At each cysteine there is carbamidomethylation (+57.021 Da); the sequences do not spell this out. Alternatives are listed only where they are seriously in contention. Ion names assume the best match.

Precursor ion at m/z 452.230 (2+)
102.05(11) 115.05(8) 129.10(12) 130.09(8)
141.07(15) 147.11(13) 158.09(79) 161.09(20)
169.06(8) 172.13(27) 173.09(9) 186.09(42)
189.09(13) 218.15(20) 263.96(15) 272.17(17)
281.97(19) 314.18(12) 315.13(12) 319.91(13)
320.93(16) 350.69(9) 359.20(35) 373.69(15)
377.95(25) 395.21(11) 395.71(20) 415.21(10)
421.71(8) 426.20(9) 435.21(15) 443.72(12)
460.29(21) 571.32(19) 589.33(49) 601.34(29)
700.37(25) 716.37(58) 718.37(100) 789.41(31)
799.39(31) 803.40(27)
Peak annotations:
  102.05 immonium E
  129.10 y1-H2O
  130.09 y1-NH3
  147.11 y1
  158.09 a2
  169.06 b2-NH3
  186.09 b2
  218.15 y2
  314.18 int. K[+114.0429]A
  315.13 b3
  350.69 y5-H2O++
  395.21 y6++
  460.29 y3
  571.32 y4-H2O
  589.33 y4
  700.37 y5-H2O
  718.37 y5
  789.41 y6
Best match: NAEEK[+114.0429]AK - 0.99
Bond coverage: 6 of 6
Precursor neutral mass: 902.445 Da
Stretches of unproven order: none

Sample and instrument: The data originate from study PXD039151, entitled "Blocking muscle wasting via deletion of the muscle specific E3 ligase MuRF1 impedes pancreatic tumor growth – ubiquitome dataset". The sample under study is from Mus musculus. The study asks whether the muscle-specific E3 ubiquitin ligase MuRF1 is required for muscle wasting caused by pancreatic cancer. Wild-type and MuRF1 knockout mice received orthotopic KPC pancreatic tumor cells or saline (sham), and tibialis anterior muscles were collected over tumor progression. This dataset covers the ubiquitinome, measured on pooled muscle samples per group. Conditions of this sample: material: tibialis anterior muscle (pooled); extract: diGly (K-ε-GG) ubiquitin remnant peptide enrichment. Digestion enzyme: trypsin. Instrument: Orbitrap Fusion Lumos (fragmentation by HCD).